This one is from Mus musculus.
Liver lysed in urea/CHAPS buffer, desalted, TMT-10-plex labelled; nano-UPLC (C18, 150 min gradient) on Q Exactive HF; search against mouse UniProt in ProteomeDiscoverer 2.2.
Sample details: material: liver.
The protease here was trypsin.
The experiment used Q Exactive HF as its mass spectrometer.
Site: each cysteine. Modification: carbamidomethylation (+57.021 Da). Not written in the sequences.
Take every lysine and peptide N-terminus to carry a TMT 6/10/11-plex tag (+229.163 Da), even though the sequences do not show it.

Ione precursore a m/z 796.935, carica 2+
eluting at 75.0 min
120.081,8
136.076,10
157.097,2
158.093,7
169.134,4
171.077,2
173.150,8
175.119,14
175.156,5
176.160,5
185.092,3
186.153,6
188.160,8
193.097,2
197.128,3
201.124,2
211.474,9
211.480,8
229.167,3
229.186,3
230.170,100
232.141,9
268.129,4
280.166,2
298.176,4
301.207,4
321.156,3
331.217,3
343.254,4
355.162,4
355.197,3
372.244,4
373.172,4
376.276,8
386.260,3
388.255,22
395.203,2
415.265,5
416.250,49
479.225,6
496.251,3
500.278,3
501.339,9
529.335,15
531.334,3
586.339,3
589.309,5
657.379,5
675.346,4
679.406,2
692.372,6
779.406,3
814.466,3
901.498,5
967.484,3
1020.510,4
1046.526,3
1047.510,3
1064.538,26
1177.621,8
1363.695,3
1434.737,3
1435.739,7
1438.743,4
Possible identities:
1. WLPSTSPVTGYR [very high, 99%]
Intensity explained: 69% | Backbone bonds with an ion: 8 of 11 | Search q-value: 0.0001 | From protein: Fibronectin (Fn1, P11276) | Species: Mus musculus | Measured neutral mass: 1591.855 Da
Identified fragments:
120.081,8 <?>
136.076,10 <imm(Y)>
157.097,2 <int. PS-CO>
158.093,7 <y1-NH3>
169.134,4 <int. PV-CO>
171.077,2 <?>
173.150,8 <?>
175.119,14 <y1>
175.156,5 <?>
176.160,5 <?>
185.092,3 <int. PS>
186.153,6 <?>
188.160,8 <?>
193.097,2 <?>
197.128,3 <int. PV>
201.124,2 <int. VT>
211.474,9 <?>
211.480,8 <?>
229.167,3 <?>
229.186,3 <?>
230.170,100 <intact tag>
232.141,9 <?>
268.129,4 <?>
280.166,2 <int. LPS-H2O>
298.176,4 <int. LPS>
301.207,4 <?>
321.156,3 <y2-NH3>
331.217,3 <?>
343.254,4 <?>
355.162,4 <?>
355.197,3 <int. PVTG>
372.244,4 <?>
373.172,4 <int. PSTS>
376.276,8 <?>
386.260,3 <?>
388.255,22 <a1>
395.203,2 <y3>
415.265,5 <?>
416.250,49 <b1>
479.225,6 <y4-NH3>
496.251,3 <y4>
500.278,3 <?>
501.339,9 <a2>
529.335,15 <b2>
531.334,3 <?>
586.339,3 <?>
589.309,5 <y11++>
657.379,5 <?>
675.346,4 <y6-NH3>
679.406,2 <?>
692.372,6 <y6>
779.406,3 <y7>
814.466,3 <b5>
901.498,5 <b6>
967.484,3 <y9>
1020.510,4 <?>
1046.526,3 <y10-H2O>
1047.510,3 <y10-NH3>
1064.538,26 <y10>
1177.621,8 <y11>
1363.695,3 <?>
1434.737,3 <?>
1435.739,7 <?>
1438.743,4 <?>